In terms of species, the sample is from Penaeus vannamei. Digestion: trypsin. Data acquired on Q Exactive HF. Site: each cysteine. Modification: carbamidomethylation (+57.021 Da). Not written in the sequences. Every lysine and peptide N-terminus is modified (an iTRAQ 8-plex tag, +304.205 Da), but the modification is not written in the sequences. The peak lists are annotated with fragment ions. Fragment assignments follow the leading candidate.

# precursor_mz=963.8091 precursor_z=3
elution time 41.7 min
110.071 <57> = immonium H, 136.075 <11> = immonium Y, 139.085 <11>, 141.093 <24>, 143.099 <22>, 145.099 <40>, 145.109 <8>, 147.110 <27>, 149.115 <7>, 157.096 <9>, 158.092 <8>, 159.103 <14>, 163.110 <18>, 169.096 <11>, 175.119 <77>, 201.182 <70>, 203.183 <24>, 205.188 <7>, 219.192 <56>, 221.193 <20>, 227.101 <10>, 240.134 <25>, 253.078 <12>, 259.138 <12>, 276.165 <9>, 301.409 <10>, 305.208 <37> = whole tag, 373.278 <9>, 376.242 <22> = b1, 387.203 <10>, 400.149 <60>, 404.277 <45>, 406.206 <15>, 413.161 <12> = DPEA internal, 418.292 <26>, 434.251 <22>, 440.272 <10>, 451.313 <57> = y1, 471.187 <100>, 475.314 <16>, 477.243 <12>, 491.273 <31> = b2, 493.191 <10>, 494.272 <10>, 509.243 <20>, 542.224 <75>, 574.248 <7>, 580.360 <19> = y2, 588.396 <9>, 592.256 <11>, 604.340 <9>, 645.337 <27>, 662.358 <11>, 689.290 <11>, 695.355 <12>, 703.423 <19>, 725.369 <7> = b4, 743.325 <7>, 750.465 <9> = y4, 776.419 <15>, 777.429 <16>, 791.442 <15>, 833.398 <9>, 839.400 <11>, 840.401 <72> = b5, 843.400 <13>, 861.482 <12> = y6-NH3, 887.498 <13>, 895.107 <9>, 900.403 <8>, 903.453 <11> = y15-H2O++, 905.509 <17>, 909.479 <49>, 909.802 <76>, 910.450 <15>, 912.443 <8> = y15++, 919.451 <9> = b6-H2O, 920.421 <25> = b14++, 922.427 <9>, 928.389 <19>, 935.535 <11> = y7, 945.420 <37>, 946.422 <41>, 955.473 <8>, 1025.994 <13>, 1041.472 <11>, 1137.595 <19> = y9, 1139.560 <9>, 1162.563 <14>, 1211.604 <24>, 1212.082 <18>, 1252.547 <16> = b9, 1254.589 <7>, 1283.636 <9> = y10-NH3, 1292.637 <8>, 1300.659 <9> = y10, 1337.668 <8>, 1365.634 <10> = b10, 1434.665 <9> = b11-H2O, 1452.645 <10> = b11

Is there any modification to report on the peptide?
Yes, modified as follows: deamidation on Q21.

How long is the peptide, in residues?
Number of residues: 22.

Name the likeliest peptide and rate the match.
{"ADSFDPEADLSHYSDGGAAVQ(deam)K": "near certain, 99%"}

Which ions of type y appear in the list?
y1, y2, y4, y7, y9, y10 and y15.

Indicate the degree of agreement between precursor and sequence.
By calculation the m/z is 963.8048, which means an error of +4.5 ppm.

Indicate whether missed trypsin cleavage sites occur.
No, none.

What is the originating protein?
Hemocyanin subunit L2 (C7M84_018733, A0A423SGU8), residues 717 to 738 (other genes whose proteins hold it: 1).